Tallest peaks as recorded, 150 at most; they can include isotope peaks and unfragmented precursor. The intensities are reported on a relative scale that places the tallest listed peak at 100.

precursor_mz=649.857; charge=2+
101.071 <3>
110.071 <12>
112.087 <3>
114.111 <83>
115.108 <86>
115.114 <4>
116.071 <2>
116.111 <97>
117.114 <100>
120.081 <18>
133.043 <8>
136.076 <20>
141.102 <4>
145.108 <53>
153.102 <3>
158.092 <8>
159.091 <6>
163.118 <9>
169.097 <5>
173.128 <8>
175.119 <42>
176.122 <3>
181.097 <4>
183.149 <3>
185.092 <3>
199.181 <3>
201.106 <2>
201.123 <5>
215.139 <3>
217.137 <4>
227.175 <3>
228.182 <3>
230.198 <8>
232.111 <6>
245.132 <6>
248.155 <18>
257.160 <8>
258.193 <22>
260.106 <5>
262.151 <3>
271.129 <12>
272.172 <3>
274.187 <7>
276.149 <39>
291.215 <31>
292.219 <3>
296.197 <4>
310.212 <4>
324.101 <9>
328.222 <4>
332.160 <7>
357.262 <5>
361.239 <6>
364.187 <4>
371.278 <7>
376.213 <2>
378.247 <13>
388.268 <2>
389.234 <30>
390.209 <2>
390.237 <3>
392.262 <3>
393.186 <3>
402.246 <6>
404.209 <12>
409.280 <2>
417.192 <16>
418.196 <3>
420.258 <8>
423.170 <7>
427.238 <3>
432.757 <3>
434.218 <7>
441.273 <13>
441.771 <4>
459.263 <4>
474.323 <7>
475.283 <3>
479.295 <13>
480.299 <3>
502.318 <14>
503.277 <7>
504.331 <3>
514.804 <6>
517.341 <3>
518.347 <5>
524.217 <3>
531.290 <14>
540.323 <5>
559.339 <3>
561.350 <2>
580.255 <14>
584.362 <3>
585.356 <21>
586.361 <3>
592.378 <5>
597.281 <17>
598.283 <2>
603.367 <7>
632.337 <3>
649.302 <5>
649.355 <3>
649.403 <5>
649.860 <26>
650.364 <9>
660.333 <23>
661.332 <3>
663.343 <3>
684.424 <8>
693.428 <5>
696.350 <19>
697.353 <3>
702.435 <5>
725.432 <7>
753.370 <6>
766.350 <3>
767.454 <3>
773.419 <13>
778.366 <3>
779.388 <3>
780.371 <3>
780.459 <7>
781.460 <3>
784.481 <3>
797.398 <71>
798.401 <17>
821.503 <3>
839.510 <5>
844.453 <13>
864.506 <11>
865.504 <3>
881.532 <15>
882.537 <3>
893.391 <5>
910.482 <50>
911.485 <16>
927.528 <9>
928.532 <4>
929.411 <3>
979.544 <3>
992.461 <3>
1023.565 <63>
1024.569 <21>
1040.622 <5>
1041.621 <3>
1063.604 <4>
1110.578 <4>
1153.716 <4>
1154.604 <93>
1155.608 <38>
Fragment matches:
175.119 → y1
274.187 → y2
434.218 → y3
597.281 → y4
696.350 → y5
797.398 → y6
910.482 → y7
1023.565 → y8
276.149 → b1
389.234 → b2
502.318 → b3
603.367 → b4
702.435 → b5
158.092 → y1-17
257.160 → y2-17
417.192 → y3-17
580.255 → y4-17
779.388 → y6-18
780.371 → y6-17
503.277 → y8-18(2+)
585.356 → b4-18
684.424 → b5-18
248.155 → a1
361.239 → a2
474.323 → a3
649.860 → prec(2+)
173.128 → int. TV-28
199.181 → int. LI-28
201.123 → int. TV
215.139 → int. IT
227.175 → int. LI
232.111 → int. C[+57.0215]V-28
260.106 → int. C[+57.0215]V
310.212 → int. LIT-18
324.101 → int. YC[+57.0215]
328.222 → int. LIT
364.187 → int. TVY
423.170 → int. VYC[+57.0215]
524.217 → int. TVYC[+57.0215]
112.087 → immonium R-17
133.043 → immonium C(cam)
136.076 → immonium Y
145.108 → cleaved tag
114.111 → tag reporter
115.108 → tag reporter
115.114 → tag reporter
116.111 → tag reporter
117.114 → tag reporter
176.122 → y1 M+1
390.237 → b2 M+1
418.196 → y3-17 M+1
586.361 → b4-18 M+1
598.283 → y4 M+1
650.364 → prec(2+) M+1
697.353 → y5 M+1
798.401 → y6 M+1
911.485 → y7 M+1
1024.569 → y8 M+1
Proposed sequence: [+144.1021]-MLITVYC[+57.0215]VR (confidence 70%); else [+144.1021]-MLLTVYC[+57.0215]VR (confidence 25%)
Neutral mass: 1297.699 Da

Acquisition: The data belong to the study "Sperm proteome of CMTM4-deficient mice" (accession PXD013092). The specimen is from Mus musculus. Pooled sperm proteins reduced with DTT, alkylated with iodoacetamide, trypsin digested overnight, iTRAQ labelled; analysed on a Q Exactive. Recorded for this sample: material: sperm; itraq mix: Cmtm4 knockout and wild type. Digestion: trypsin. Mass spectrometer used: Q Exactive.